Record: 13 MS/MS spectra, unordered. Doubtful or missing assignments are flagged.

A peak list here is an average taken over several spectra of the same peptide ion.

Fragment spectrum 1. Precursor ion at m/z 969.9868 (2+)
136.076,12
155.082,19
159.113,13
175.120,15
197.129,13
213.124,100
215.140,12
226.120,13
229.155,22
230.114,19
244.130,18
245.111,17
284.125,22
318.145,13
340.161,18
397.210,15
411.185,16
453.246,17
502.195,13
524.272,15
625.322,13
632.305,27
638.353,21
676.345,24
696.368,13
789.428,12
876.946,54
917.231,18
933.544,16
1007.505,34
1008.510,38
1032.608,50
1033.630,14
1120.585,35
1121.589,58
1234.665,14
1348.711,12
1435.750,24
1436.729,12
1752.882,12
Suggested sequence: SVPGYSN(deam)IISMIGMLAER
Assignment confidence: fairly confident, 90%
PTMs: deamidation on N7 | Monoisotopic mass: 1937.9591 Da | Share of listed intensity explained: 33% | From protein: Carboxy-S-adenosyl-L-methionine synthase (cmoA, P76290) | Residues whose order the peaks leave open: S1-V2, P3-Y5, N7-I8, S10-M11, G13-E17
Assignments:
ion	m/z
Imm-Y	136.076
a2	159.113
y1	175.120
PGY internal	318.145
y6	676.345
y7	789.428
y16++	876.946
y9	1007.505
y9 M+1	1008.510
y10	1120.585
y12	1348.711
y13	1435.750
y16	1752.882

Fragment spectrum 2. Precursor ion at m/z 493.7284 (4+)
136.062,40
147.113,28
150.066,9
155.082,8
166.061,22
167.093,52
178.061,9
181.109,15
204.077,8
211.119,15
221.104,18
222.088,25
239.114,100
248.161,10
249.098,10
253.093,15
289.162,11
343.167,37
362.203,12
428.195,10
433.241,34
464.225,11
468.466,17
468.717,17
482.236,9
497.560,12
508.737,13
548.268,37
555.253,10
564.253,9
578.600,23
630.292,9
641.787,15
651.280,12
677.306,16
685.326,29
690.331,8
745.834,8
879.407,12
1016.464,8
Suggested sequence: THATAHAHEHGHHDAGGTK
Assignment confidence: confident, 99%
PTMs: none | Monoisotopic mass: 1970.8844 Da | Share of listed intensity explained: 68% | From protein: Cytochrome bo(3) ubiquinol oxidase subunit 3 (cyoC, P0ABJ3) | Residues whose order the peaks leave open: A3-A5, H8-E9, G11-H12
Assignments:
ion	m/z
y1	147.113
a2	211.119
b2-H2O	221.104
b2	239.114
y2	248.161
HD internal	253.093
y7++	343.167
y4	362.203
y12+++	428.195
y5	433.241
b5-H2O	464.225
y18++++	468.466
y18++++ M+1	468.717
b5	482.236
y14+++	497.560
y10++	508.737
y6	548.268
y11-H2O++	564.253
y17+++	578.600
y12++	641.787
y13++	677.306
y7	685.326
b7	690.331
y14++	745.834
y9	879.407
y10	1016.464

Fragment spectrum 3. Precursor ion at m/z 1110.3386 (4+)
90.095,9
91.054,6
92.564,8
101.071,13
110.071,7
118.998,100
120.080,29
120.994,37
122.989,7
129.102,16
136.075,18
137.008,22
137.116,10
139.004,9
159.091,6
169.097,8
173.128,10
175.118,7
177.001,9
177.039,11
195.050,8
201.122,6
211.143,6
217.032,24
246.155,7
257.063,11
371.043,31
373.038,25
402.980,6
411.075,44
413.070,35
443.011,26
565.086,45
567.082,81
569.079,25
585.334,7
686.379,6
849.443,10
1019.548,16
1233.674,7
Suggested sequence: TVDAAKICGGAENVVKTETQQTFVNGLLGFITLGIYTPLEAR
Assignment confidence: tentative, 60%
Assignments:
ion	m/z
Imm-Q	101.071
Imm-F	120.080
Imm-Y	136.075
a2	173.128
y1	175.118
b2	201.122
y2	246.155
y5	585.334
y6	686.379
y7	849.443
y9	1019.548
y11	1233.674

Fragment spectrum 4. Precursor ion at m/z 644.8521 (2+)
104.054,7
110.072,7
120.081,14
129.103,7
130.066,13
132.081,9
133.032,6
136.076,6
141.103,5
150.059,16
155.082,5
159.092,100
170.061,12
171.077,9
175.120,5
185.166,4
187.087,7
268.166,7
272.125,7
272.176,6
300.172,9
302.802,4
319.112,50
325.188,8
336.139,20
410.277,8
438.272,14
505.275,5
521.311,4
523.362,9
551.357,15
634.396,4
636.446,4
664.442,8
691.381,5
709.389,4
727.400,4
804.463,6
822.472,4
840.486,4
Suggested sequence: TSTPGLGLLLWM
Assignment confidence: fairly confident, 90%
PTMs: none | Monoisotopic mass: 1287.6897 Da | Share of listed intensity explained: 50% | From protein: Thiamine-binding periplasmic protein (thiB, P31550) | Residues whose order the peaks leave open: T1-L8
Assignments:
ion	m/z
Imm-M	104.054
y1	150.059
Imm-W	159.092
b2-H2O	171.077
PGL internal	268.166
b3-H2O	272.125
PGLG internal	325.188
y2	336.139
PGLGL internal	438.272
PGLGLL internal	551.357
b8-H2O	709.389
b8	727.400
b9-H2O	822.472
b9	840.486

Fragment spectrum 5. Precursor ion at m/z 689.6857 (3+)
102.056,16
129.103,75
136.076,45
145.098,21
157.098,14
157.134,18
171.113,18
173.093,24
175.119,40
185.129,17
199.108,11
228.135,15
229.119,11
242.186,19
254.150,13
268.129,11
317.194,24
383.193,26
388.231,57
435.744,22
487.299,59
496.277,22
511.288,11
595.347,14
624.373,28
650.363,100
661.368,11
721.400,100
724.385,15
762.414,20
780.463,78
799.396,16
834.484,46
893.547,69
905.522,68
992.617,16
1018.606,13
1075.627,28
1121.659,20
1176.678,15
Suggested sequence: TALN(deam)VSGSMTAGTLTSQWLK
Assignment confidence: tentative, 60%
Assignments:
ion	m/z
y1-H2O	129.103
a2	145.098
b2	173.093
y2-H2O	242.186
b4-H2O	383.193
y5	661.368
y6	762.414

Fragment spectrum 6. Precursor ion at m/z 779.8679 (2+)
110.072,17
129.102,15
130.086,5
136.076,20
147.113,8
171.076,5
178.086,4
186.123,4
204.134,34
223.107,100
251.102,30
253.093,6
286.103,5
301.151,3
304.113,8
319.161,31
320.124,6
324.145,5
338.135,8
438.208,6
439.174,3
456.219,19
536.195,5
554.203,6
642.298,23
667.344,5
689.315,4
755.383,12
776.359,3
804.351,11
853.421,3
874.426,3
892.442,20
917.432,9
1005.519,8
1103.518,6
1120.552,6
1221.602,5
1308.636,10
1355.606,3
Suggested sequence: SYSTDIHLWHN(deam)GK
Assignment confidence: confident, 99%
PTMs: deamidation on N11 | Monoisotopic mass: 1557.7212 Da | Share of listed intensity explained: 95% | From protein: N-acetylneuraminate epimerase (nanM, P39371) | Residues whose order the peaks leave open: S1-Y2
Assignments:
ion	m/z
Imm-H	110.072
y1-H2O	129.102
y1-NH3	130.086
Imm-Y	136.076
y1	147.113
y2-H2O	186.123
y2	204.134
a2	223.107
b2	251.102
HN(deam) internal	253.093
STD-H2O internal	286.103
y3-H2O	301.151
STD internal	304.113
y3	319.161
b3-H2O	320.124
WH internal	324.145
b3	338.135
y7-NH3++	438.208
WHN(deam) internal	439.174
y4	456.219
b5-H2O	536.195
b5	554.203
y5	642.298
y6	755.383
a7	776.359
b7	804.351
y7	892.442
b8	917.432
y8	1005.519
b9	1103.518
y9	1120.552
y10	1221.602
y11	1308.636
b11	1355.606

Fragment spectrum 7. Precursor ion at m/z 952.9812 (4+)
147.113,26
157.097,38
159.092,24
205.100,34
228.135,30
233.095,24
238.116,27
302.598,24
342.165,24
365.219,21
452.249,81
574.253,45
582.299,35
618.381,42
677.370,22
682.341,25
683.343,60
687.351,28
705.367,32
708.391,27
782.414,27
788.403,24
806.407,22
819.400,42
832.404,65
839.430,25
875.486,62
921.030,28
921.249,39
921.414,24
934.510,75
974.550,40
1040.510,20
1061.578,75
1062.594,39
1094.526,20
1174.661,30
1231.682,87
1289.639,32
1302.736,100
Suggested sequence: SYEASLM(ox)ALHDRDVIRTMAC(cam)GIAGLSVAADSLSAIK
Assignment confidence: tentative, 45%
Other possibilities: SYEASLMALHDRDVIRTM(ox)AC(cam)GIAGLSVAADSLSAIK (tentative, 45%)
The peaks do not settle the modification site.
From protein: Formate acetyltransferase 1 (pflB, P09373)
Assignments for the first candidate:
ion	m/z
y1	147.113
b2-H2O	233.095
y6	618.381
y15++	708.391
y9	875.486
y10	974.550
y11	1061.578
y11 M+1	1062.594
y12	1174.661
y13	1231.682
b23++	1289.639
y14	1302.736

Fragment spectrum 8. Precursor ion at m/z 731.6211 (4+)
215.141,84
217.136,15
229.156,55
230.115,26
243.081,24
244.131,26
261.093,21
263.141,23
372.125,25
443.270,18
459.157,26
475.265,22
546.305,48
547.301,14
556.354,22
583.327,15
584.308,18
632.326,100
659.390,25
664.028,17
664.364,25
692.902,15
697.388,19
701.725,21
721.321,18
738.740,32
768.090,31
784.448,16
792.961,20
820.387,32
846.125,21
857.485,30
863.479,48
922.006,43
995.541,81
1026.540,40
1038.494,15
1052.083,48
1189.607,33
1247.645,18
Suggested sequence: TQQEAYVFAPATLSNIYYGFLAVNSR
Assignment confidence: fairly confident, 90%
PTMs: none | Monoisotopic mass: 2922.4552 Da | Share of listed intensity explained: 28% | From protein: Putative acyl-CoA thioester hydrolase YbhC (ybhC, P46130) | Residues whose order the peaks leave open: T1-Q2, Q3-Y6, F8-A9, P10-I16, G19-F20, V23-R26
Assignments:
ion	m/z
b2	230.115
y4	475.265
y5	546.305
y5 M+1	547.301
PATLSN internal	584.308
y6	659.390
b6	721.321
b7	820.387
y8	863.479
y9	1026.540
b9	1038.494
y10	1189.607

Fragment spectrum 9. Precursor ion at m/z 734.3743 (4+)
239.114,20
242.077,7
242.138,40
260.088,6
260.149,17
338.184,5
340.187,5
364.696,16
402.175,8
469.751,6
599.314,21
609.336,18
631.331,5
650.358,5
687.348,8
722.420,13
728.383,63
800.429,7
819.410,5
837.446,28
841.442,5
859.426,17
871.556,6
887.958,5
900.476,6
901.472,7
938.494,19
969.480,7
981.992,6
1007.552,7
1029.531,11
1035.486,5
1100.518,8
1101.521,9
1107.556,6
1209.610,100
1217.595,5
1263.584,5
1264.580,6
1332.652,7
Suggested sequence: THYTLALTGKVNPYSAGMGLMPGHVYR
Assignment confidence: confident, 99%
PTMs: none | Monoisotopic mass: 2933.4680 Da | Share of listed intensity explained: 34% | From protein: 4-aminobutyrate aminotransferase GabT (gabT, P22256) | Residues whose order the peaks leave open: T1-H2, T4-A6, G9-N12, P13-A16, G23-V25, Y26-R27
Assignments:
ion	m/z
b2	239.114
y2	338.184
y6++	364.696
b3	402.175
y5	631.331
b12++	650.358
b6	687.348
y6	728.383
b7	800.429
y7	859.426
b17++	887.958
b8	901.472
b19++	981.992
y9	1029.531
y11	1217.595

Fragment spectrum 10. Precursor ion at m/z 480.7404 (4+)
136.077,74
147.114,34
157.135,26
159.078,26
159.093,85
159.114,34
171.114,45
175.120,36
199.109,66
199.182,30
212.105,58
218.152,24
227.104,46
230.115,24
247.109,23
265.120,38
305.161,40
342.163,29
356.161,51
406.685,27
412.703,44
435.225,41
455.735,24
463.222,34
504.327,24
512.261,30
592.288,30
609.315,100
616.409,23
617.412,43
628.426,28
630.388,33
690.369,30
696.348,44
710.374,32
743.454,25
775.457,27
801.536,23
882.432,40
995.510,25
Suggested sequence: TPEYPSHLIWSPNNHK
Assignment confidence: confident, 99%
PTMs: none | Monoisotopic mass: 1918.9326 Da | Share of listed intensity explained: 49% | Residues whose order the peaks leave open: T1-P2, E3-H7, N13-H15
Assignments:
ion	m/z
Imm-Y	136.077
y1	147.114
Imm-W	159.093
a2	171.114
b2	199.109
PN internal	212.105
PE internal	227.104
y5++	305.161
b7++	406.685
y4	512.261
y5-NH3	592.288
y5	609.315
y6	696.348
y7	882.432
y8	995.510

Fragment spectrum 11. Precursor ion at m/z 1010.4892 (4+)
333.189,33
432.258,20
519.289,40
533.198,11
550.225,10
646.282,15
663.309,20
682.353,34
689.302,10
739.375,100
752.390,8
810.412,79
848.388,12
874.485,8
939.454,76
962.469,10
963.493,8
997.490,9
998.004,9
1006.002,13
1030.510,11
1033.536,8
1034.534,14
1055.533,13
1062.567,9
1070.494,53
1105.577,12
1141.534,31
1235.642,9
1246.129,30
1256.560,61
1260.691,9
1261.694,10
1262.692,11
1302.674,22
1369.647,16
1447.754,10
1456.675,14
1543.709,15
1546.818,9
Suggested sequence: SSFNNINASISSIN(deam)AYKQAVVSAQSSLDAMEAGYSVGTR
Assignment confidence: fairly confident, 85%
PTMs: deamidation on N14 | Monoisotopic mass: 4037.9277 Da | Share of listed intensity explained: 74% | From protein: Outer membrane protein TolC (tolC, P02930) | Residues whose order the peaks leave open: S1-N5, N7-A8, S9-Q24, G37-R39
Assignments:
ion	m/z
y3	333.189
y4	432.258
y5	519.289
b5-NH3	533.198
b5	550.225
b6-NH3	646.282
b6	663.309
y6	682.353
y7	739.375
y8	810.412
b8	848.388
y9	939.454
b19-H2O++	997.490
b19-H2O++ M+1	998.004
y10	1070.494
y11	1141.534
y12	1256.560
y13	1369.647
y14	1456.675
y15	1543.709

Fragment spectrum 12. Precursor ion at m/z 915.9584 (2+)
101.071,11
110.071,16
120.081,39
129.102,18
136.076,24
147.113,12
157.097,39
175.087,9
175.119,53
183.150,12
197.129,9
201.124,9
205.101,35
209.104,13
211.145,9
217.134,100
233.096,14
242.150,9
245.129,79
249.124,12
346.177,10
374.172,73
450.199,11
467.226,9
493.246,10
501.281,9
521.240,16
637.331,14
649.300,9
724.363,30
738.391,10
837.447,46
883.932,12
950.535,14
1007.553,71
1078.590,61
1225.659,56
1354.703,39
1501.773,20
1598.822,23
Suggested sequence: TMPFEFAGIISGLYER
Assignment confidence: confident, 99%
PTMs: none | Monoisotopic mass: 1829.9022 Da | Share of listed intensity explained: 80% | From protein: 2-isopropylmalate synthase (leuA, P09151) | Residues whose order the peaks leave open: T1-M2, G12-L13, Y14-E15
Assignments:
ion	m/z
Imm-F	120.081
Imm-Y	136.076
y1	175.119
IS internal	201.124
a2	205.101
PF-CO internal	217.134
b2	233.096
AGI internal	242.150
PF internal	245.129
PFE internal	374.172
y3-NH3	450.199
y3	467.226
PFEF internal	521.240
y5	637.331
PFEFAG internal	649.300
y6	724.363
y7	837.447
y8	950.535
y9	1007.553
y10	1078.590
y11	1225.659
y12	1354.703
y13	1501.773
y14	1598.822

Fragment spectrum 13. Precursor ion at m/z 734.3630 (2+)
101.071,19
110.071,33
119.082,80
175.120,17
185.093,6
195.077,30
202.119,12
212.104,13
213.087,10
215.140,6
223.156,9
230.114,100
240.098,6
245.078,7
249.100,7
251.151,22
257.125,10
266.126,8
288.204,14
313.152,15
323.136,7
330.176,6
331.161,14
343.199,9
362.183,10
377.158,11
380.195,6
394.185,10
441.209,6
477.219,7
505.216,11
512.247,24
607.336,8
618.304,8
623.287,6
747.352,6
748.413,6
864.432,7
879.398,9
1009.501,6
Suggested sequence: TQTQLQQQHLEN
Assignment confidence: fairly confident, 90%
PTMs: none | Monoisotopic mass: 1466.7114 Da | Share of listed intensity explained: 60% | From protein: Uncharacterized protein YhhA (yhhA, P0ADX7) | Residues whose order the peaks leave open: T1-Q2, L5-Q8, H9-N12
Assignments:
ion	m/z
Imm-Q	101.071
Imm-H	110.071
a2	202.119
b2-H2O	212.104
b2-NH3	213.087
HL-CO internal	223.156
b2	230.114
y2-NH3	245.078
HL internal	251.151
QQ internal	257.125
QH internal	266.126
b3-H2O	313.152
b3	331.161
TQL internal	343.199
HLE-H2O internal	362.183
HLE internal	380.195
QQH internal	394.185
b4-H2O	441.209
y4	512.247
y5-NH3	623.287
y7-NH3	879.398
y8	1009.501

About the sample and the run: Organism of origin: Escherichia coli. Acquired with HCD fragmentation.